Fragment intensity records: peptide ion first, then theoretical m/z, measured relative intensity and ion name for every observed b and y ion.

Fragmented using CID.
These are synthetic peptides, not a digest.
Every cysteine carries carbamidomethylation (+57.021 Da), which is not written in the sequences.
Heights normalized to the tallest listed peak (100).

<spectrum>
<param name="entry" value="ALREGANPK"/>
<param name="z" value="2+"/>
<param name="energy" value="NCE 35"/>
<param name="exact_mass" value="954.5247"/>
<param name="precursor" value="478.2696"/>
<masses>147.113 185.128 244.166 308.158 341.230 356.690 358.208 386.209 405.217 429.246 442.751 470.272 486.267 527.294 598.331 615.310 712.374 771.411 809.426</masses>
<heights>3.0 2.0 34.0 2.0 25.0 5.0 3.0 3.0 7.0 5.0 3.0 33.0 7.0 3.0 15.0 23.0 100.0 2.0 2.0</heights>
<assignment>"y1" "b2" "y2" "y6++" "b3" "b7++" "y3" "y7++" "b8++" "y4" "y8++" "b4" "y5" "b5" "b6" "y6" "b7" "y7" "b8"</assignment>
</spectrum>

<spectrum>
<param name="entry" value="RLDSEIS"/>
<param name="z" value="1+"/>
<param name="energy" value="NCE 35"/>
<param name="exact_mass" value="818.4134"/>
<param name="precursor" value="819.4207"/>
<masses>270.192 385.219 472.251 550.235 601.294 714.378</masses>
<heights>5.0 83.0 10.0 1.0 100.0 86.0</heights>
<assignment>"b2" "b3" "b4" "y5" "b5" "b6"</assignment>
</spectrum>

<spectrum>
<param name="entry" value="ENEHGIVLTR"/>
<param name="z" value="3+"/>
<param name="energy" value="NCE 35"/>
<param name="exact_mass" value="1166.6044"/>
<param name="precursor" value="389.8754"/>
<masses>175.119 195.129 244.093 244.663 276.167 329.716 340.654 373.135 389.251 390.188 398.245 446.730 462.767 488.319 519.788 567.216 680.300</masses>
<heights>50.0 33.9 1.8 69.6 57.1 3.6 5.4 8.9 26.8 5.4 1.8 3.6 10.7 100.0 7.1 3.6 1.8</heights>
<assignment>"y1" "y3++" "b2" "y4++" "y2" "y6++" "b6++" "b3" "y3" "b7++" "y7++" "b8++" "y8++" "y4" "y9++" "b5" "b6"</assignment>
</spectrum>

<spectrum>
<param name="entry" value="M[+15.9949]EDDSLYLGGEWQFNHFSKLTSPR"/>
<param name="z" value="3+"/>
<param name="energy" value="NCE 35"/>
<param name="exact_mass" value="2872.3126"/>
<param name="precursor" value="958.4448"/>
<masses>359.204 392.112 460.251 468.269 507.139 536.799 573.336 594.171 667.354 701.430 707.255 731.383 788.462 824.423 870.319 888.944 917.455 935.531 945.966 969.902 983.403 1002.508 1040.424 1043.436 1072.590 1084.040 1097.446 1140.582 1151.000 1184.098 1207.542 1226.488 1241.611 1258.065 1299.125 1301.581 1333.701 1350.108 1363.646 1412.568 1461.760 1540.626</masses>
<heights>3.0 4.0 3.0 2.0 7.0 2.0 4.0 8.0 5.0 6.0 6.0 4.0 6.0 15.0 6.0 5.0 29.0 16.0 100.0 2.0 6.0 59.0 4.0 2.0 3.0 78.0 4.0 32.0 3.0 35.0 3.0 2.0 21.0 3.0 39.0 2.0 2.0 2.0 6.0 2.0 2.0 2.0</heights>
<assignment>"y3" "b3" "y4" "y8++" "b4" "y9++" "y5" "b5" "y11++" "y6" "b6" "y12++" "y7" "y13++" "b7" "y14++" "y15++" "y8" "y16++" "b16++" "b8" "y17++" "b9" "b17++" "y9" "y18++" "b10" "y19++" "b19++" "y20++" "b20++" "b11" "y21++" "b21++" "y22++" "b22++" "y11" "b23++" "y23++" "b12" "y12" "b13"</assignment>
</spectrum>

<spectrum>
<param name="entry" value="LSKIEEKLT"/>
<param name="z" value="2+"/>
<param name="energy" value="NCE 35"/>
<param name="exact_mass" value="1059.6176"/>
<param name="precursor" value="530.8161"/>
<masses>201.123 233.150 329.218 350.697 361.245 414.745 430.758 442.302 471.287 474.274 490.287 571.345 619.330 700.388 732.414 828.483 860.509 941.567 947.541</masses>
<heights>4.9 8.2 8.2 1.6 9.8 21.3 37.7 16.4 100.0 31.2 24.6 13.1 16.4 11.5 22.9 34.4 8.2 13.1 3.3</heights>
<assignment>"b2" "y2" "b3" "b6++" "y3" "b7++" "y7++" "b4" "b8++" "y8++" "y4" "b5" "y5" "b6" "y6" "b7" "y7" "b8" "y8"</assignment>
</spectrum>

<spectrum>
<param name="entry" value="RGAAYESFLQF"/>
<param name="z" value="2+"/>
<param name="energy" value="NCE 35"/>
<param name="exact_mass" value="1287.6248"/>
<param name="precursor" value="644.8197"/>
<masses>294.145 356.204 407.229 441.709 498.251 519.267 554.297 562.280 735.342 770.372 882.410 933.435 995.495 1123.553</masses>
<heights>8.0 2.0 4.0 4.0 24.0 4.0 1.0 100.0 3.0 2.0 21.0 2.0 22.0 7.0</heights>
<assignment>"y2" "b4" "y3" "b8++" "b9++" "b5" "y4" "b10++" "b7" "y6" "b8" "y7" "b9" "b10"</assignment>
</spectrum>

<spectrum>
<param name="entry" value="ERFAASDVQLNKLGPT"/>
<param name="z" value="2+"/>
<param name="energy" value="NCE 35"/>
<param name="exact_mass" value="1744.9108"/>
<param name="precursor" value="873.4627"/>
<masses>286.151 387.224 433.219 502.743 504.257 515.319 559.285 575.294 586.320 616.307 629.362 662.326 680.354 736.896 742.446 765.407 777.353 808.941 813.934 876.421 969.573 1004.480 1084.600 1117.564 1171.632 1231.607 1242.669 1313.706 1359.702 1460.774 1472.786 1529.807</masses>
<heights>2.1 4.1 2.1 2.1 4.1 8.2 3.1 7.2 2.1 4.1 8.2 6.2 10.3 100.0 35.1 49.5 67.0 26.8 14.4 6.2 34.0 29.9 3.1 32.0 4.1 27.8 2.1 1.0 20.6 4.1 7.2 8.2</heights>
<assignment>"b2" "y4" "b3" "b9++" "b4" "y5" "b10++" "b5" "y11++" "b11++" "y6" "b6" "b12++" "b13++" "y7" "b14++" "b7" "y15++" "b15++" "b8" "y9" "b9" "y10" "b10" "y11" "b11" "y12" "y13" "b12" "y14" "b13" "b14"</assignment>
</spectrum>

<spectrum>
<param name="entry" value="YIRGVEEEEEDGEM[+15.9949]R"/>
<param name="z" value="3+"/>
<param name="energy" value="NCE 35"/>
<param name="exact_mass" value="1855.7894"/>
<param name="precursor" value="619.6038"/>
<masses>175.119 245.642 254.613 277.155 295.176 312.126 322.154 359.698 376.648 424.219 433.256 441.169 451.197 488.740 490.277 505.690 508.218 553.262 570.211 589.346 623.245 634.733 675.296 684.267 703.807 712.778 718.388 752.288 768.328 790.828 841.846 847.431 881.331 976.473 1010.373 1105.516 1139.416 1234.559</masses>
<heights>1.1 1.1 1.1 6.5 2.2 6.5 20.7 4.3 9.8 14.1 17.4 14.1 15.2 46.7 8.7 7.6 97.8 79.3 35.9 31.5 8.7 7.6 72.8 5.4 27.2 4.3 40.2 100.0 27.2 29.3 23.9 50.0 38.0 41.3 6.5 19.6 2.2 3.3</heights>
<assignment>"y1" "b4++" "y4++" "b2" "b5++" "y5++" "y2" "b6++" "y6++" "b7++" "b3" "y7++" "y3" "b8++" "b4" "y8++" "y4" "b9++" "y9++" "b5" "y5" "y10++" "b11++" "y11++" "b12++" "y12++" "b6" "y6" "b13++" "y13++" "b14++" "b7" "y7" "b8" "y8" "b9" "y9" "b10"</assignment>
</spectrum>

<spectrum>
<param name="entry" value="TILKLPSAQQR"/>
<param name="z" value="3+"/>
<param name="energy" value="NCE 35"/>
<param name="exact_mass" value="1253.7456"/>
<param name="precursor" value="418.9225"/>
<masses>215.139 400.225 412.766 464.272 520.814 577.356 686.358</masses>
<heights>10.0 1.0 2.0 3.0 100.0 1.0 1.0</heights>
<assignment>"b2" "y7++" "b8++" "y8++" "y9++" "y10++" "y6"</assignment>
</spectrum>

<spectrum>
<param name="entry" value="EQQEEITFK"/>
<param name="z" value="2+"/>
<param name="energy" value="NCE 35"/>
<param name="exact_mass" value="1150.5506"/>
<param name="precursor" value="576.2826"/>
<masses>258.108 294.181 395.229 447.732 508.313 511.761 637.356 757.336 766.398 858.384 894.457</masses>
<heights>11.0 20.0 100.0 34.0 55.0 1.0 56.0 2.0 44.0 1.0 27.0</heights>
<assignment>"b2" "y2" "y3" "y7++" "y4" "y8++" "y5" "b6" "y6" "b7" "y7"</assignment>
</spectrum>

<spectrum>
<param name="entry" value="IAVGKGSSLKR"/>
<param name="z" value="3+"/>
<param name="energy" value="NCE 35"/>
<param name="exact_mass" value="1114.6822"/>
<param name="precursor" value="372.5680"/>
<masses>175.119 185.128 324.195 388.243 416.754 466.288 501.806 647.383</masses>
<heights>2.0 9.0 2.0 3.0 22.0 100.0 42.0 3.0</heights>
<assignment>"y1" "b2" "y6++" "y7++" "y8++" "y9++" "y10++" "y6"</assignment>
</spectrum>